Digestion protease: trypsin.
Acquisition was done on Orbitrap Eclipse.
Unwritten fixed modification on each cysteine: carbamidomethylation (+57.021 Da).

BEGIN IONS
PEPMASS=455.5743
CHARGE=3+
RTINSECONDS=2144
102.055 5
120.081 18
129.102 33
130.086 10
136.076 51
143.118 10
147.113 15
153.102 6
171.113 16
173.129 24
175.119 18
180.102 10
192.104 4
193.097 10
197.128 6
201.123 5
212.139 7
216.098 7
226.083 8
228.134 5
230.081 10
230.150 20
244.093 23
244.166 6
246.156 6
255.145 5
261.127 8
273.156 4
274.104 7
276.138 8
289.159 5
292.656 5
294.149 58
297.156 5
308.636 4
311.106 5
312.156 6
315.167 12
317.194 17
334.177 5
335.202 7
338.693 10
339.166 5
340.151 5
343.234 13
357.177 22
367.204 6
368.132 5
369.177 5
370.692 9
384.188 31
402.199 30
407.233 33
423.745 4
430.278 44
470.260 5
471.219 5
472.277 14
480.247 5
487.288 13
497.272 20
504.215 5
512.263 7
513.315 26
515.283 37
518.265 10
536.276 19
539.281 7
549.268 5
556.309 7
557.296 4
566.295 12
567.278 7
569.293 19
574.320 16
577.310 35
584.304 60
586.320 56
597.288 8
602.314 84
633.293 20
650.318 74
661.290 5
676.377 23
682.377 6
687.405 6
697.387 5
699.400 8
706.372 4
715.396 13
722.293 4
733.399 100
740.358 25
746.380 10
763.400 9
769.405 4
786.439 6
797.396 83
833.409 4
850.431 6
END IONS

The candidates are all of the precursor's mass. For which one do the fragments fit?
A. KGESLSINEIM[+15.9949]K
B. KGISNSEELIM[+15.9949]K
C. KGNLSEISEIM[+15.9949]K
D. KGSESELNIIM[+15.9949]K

Answer: A

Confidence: firm, 99%
Fragment assignments: 147.113 [y(1)+], 294.149 [y(2)+], 407.233 [y(3)+], 536.276 [y(4)+], 650.318 [y(5)+], 763.400 [y(6)+], 850.431 [y(7)+], 315.167 [b(3)+], 402.199 [b(4)+], 515.283 [b(5)+], 602.314 [b(6)+], 715.396 [b(7)+], 129.102 [y(1)-H2O+], 130.086 [y(1)-NH3+], 230.150 [y(2)-CH4SO+], 276.138 [y(2)-H2O+], 343.234 [y(3)-CH4SO+], 472.277 [y(4)-CH4SO+], 518.265 [y(4)-H2O+], 586.320 [y(5)-CH4SO+], 633.293 [y(5)-NH3+], 699.400 [y(6)-CH4SO+], 746.380 [y(6)-NH3+], 786.439 [y(7)-CH4SO+], 833.409 [y(7)-NH3+], 297.156 [b(3)-H2O+], 384.188 [b(4)-H2O+], 497.272 [b(5)-H2O+], 584.304 [b(6)-H2O+], 292.656 [b(6)-H2O++], 697.387 [b(7)-H2O+], 487.288 [a(5)+], 574.320 [a(6)+], 687.405 [a(7)+], 274.104 [GES internal], 339.166 [INE-H2O internal], 357.177 [INE internal], 470.260 [INEI internal], 504.215 [NEIM[+15.9949] internal], 102.055 [Imm-E]
Probably mixed in: IGYM[+15.9949]LAAR (2+, m/z 455.74): 171.113 [b(2)+], 175.119 [y(1)+], 246.156 [y(2)+], 317.194 [y(3)+], 334.177 [b(3)+], 430.278 [y(4)+], 577.310 [y(5)+], 797.396 [y(7)+]